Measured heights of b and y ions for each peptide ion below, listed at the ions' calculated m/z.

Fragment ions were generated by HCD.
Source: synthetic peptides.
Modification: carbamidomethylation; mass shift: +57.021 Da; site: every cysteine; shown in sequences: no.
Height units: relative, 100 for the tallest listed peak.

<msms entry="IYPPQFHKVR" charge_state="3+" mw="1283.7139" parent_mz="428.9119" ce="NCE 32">
<Mz>456.264 504.791 911.521 686.410 539.341 814.468 175.119 402.282 407.738 277.155 274.187 270.174 343.708 586.322 599.319 201.645</Mz>
<y>100.0 90.3 33.1 28.5 16.2 15.9 14.3 10.1 6.4 6.1 5.7 3.0 2.8 1.5 0.6 0.4</y>
<ion>"y7++" "y8++" "y7" "y5" "y4" "y6" "y1" "y3" "y6++" "b2" "y2" "y4++" "y5++" "y9++" "b5" "y3++"</ion>
</msms>

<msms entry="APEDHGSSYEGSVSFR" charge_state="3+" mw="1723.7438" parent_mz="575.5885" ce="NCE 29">
<Mz>652.341 409.219 781.384 508.288 595.320 537.212 944.374 827.361 778.834 472.691 169.097 322.187 175.119 565.723 1073.417 609.239 694.279 656.799 391.159 254.648 1130.438 347.643 1031.479 326.674 298.164 550.226 607.247 304.127</Mz>
<y>100.0 53.6 33.6 27.1 25.4 25.0 15.0 13.4 10.1 7.2 6.7 6.6 6.2 6.1 6.0 4.1 4.0 3.5 3.5 3.4 3.3 2.9 2.3 1.9 1.8 1.8 1.7 1.1</y>
<ion>"y6" "y3" "y7" "y4" "y5" "b10++" "b9" "y15++" "y14++" "b9++" "b2" "y2" "y1" "b11++" "b10" "b12++" "b7" "y12++" "b8++" "y4++" "b11" "b7++" "y9" "y6++" "y5++" "b5" "b6" "b6++"</ion>
</msms>

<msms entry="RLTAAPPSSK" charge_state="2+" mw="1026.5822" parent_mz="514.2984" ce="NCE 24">
<Mz>513.314 515.282 794.452 881.484 234.145 147.113 305.687 610.367 418.230 871.488 442.277 586.320</Mz>
<y>100.0 90.0 32.7 32.1 24.9 17.2 15.1 12.3 9.8 7.2 2.6 2.1</y>
<ion>"b5" "y5" "b8" "b9" "y2" "y1" "b6++" "b6" "y4" "y9" "b4" "y6"</ion>
</msms>

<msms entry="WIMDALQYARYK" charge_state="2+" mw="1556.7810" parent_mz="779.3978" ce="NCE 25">
<Mz>1258.625 629.816 300.171 828.436 1127.584 1012.557 941.520 700.378 686.358 537.314 546.238 466.277 310.176 617.275 1248.619 730.359 147.113 1411.683 624.813 1371.709 431.211 858.418 564.296 506.782 1021.481 1092.518 706.345</Mz>
<y>100.0 87.5 72.4 48.0 43.9 36.4 34.0 29.8 26.8 21.9 19.3 16.7 15.9 15.1 15.0 13.9 8.9 8.5 7.0 6.4 6.1 5.8 5.3 4.1 4.0 3.1 2.2</y>
<ion>"y10" "y10++" "b2" "y6" "y9" "y8" "y7" "y5" "y11++" "y4" "b4" "y3" "y2" "b5" "b10" "b6" "y1" "b11" "b10++" "y11" "b3" "b7" "y9++" "y8++" "b8" "b9" "b11++"</ion>
</msms>

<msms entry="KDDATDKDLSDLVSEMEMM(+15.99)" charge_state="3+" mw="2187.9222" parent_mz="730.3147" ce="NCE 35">
<Mz>166.053 297.094 646.268 602.770 659.312 708.846 816.884 359.156 1002.474 244.129 752.362 1204.533 882.404 946.925 501.741 1089.506 1416.685 531.241 445.199 430.193 1317.617 426.136 545.257</Mz>
<y>100.0 32.8 7.5 7.4 7.4 6.3 4.9 3.2 3.0 3.0 2.9 2.6 2.2 2.1 2.1 2.0 1.9 1.9 1.7 1.7 1.5 1.5 1.3</y>
<ion>"y1" "y2" "b6" "b11++" "b12++" "b13++" "b15++" "b3" "b9" "b2" "b14++" "b11" "b16++" "b17++" "b9++" "b10" "b13" "b5" "b8++" "b4" "b12" "y3" "b10++"</ion>
</msms>

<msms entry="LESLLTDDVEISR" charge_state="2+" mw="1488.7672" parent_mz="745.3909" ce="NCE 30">
<Mz>934.448 1047.532 1247.648 243.134 330.166 833.400 718.373 603.346 443.250 1160.616 504.278 375.235 262.151 556.334 175.119 1376.690 524.269 657.382</Mz>
<y>100.0 58.8 36.0 33.0 29.6 29.1 15.6 13.8 12.3 11.7 7.4 6.9 6.5 3.4 2.3 2.1 2.0 0.7</y>
<ion>"y8" "y9" "y11" "b2" "b3" "y7" "y6" "y5" "b4" "y10" "y4" "y3" "y2" "b5" "y1" "y12" "y9++" "b6"</ion>
</msms>

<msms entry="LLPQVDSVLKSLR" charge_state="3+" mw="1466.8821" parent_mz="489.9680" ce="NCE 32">
<Mz>621.364 508.809 1016.610 572.838 503.330 917.541 616.414 375.235 227.175 401.761 802.515 459.274 308.711 175.119 1144.668 715.482 252.169 288.203 677.906 358.245 324.228 965.567</Mz>
<y>100.0 36.7 33.7 29.8 29.2 24.9 24.7 24.5 18.4 14.6 14.3 8.8 6.8 5.4 4.8 4.7 3.8 2.3 1.5 1.0 0.4 0.2</y>
<ion>"y11++" "y9++" "y9" "y10++" "y4" "y8" "y5" "y3" "b2" "y7++" "y7" "y8++" "y5++" "y1" "y10" "y6" "y4++" "y2" "y12++" "y6++" "b3" "b9"</ion>
</msms>

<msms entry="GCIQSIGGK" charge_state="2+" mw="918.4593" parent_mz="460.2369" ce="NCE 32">
<Mz>218.059 702.414 589.330 461.272 261.156 147.113 374.240 204.134 331.143 431.726 351.711</Mz>
<y>100.0 93.8 67.9 51.6 43.9 17.8 16.0 14.2 10.1 7.1 5.8</y>
<ion>"b2" "y7" "y6" "y5" "y3" "y1" "y4" "y2" "b3" "y8++" "y7++"</ion>
</msms>